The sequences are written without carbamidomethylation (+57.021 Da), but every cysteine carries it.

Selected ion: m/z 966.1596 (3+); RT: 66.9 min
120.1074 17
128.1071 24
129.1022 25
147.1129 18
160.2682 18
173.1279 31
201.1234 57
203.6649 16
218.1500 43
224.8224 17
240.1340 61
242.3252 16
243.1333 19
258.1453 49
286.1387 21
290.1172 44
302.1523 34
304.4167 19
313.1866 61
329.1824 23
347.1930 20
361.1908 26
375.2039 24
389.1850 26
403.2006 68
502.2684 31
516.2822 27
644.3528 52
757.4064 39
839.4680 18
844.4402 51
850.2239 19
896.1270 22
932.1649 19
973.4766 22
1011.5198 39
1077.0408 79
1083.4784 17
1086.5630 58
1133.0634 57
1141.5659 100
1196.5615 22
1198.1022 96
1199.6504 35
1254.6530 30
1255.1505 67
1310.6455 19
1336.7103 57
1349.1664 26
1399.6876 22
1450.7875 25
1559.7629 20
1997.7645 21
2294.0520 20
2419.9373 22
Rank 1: VTGMLLEMDQTEVLHLLESPEALEAK
Assignment confidence: 99%
Modifications: none
Elemental formula: C126H210N30O43S2
Mass error: -1.4 ppm
Matched intensity: 68%
Bond coverage: 16 of 25
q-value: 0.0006
Precursor neutral mass: 2895.457 Da
Order not fixed by the main ion series: V1-T2, D9-L14, P20-L23
Marked peaks:
120.1074 17 none
128.1071 24 none
129.1022 25 y1-H2O
147.1129 18 y1
160.2682 18 none
173.1279 31 a2
201.1234 57 b2
203.6649 16 none
218.1500 43 y2
224.8224 17 none
240.1340 61 b3-H2O
242.3252 16 none
243.1333 19 internal LE
258.1453 49 b3
286.1387 21 none
290.1172 44 internal TGM
302.1523 34 internal GML
304.4167 19 none
313.1866 61 none
329.1824 23 y3-H2O
347.1930 20 y3
361.1908 26 a4
375.2039 24 none
389.1850 26 b4
403.2006 68 internal TGML
502.2684 31 b5
516.2822 27 none
644.3528 52 none
757.4064 39 y7
839.4680 18 none
844.4402 51 y8
850.2239 19 none
896.1270 22 none
932.1649 19 none
973.4766 22 y9
1011.5198 39 y18(2+)
1077.0408 79 y19(2+)
1083.4784 17 none
1086.5630 58 y10
1133.0634 57 y20-NH3(2+)
1141.5659 100 y20(2+)
1196.5615 22 none
1198.1022 96 y21(2+)
1199.6504 35 y11
1254.6530 30 y22(2+)
1255.1505 67 y22(2+)+i
1310.6455 19 none
1336.7103 57 y12
1349.1664 26 none
1399.6876 22 none
1450.7875 25 none
1559.7629 20 none
1997.7645 21 none
2294.0520 20 none
2419.9373 22 none

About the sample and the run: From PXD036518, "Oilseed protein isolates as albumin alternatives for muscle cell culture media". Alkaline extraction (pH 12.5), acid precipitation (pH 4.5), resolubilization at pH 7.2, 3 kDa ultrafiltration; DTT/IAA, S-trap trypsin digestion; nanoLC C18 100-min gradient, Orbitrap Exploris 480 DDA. The sample: organism: Brassica napus; material: rapeseed protein isolate; extract: alkaline extraction, acid precipitation, soluble at pH 7.2, ultrafiltration 3 kDa. Proteolysis: trypsin. Instrument and fragmentation method: Orbitrap Exploris 480, HCD.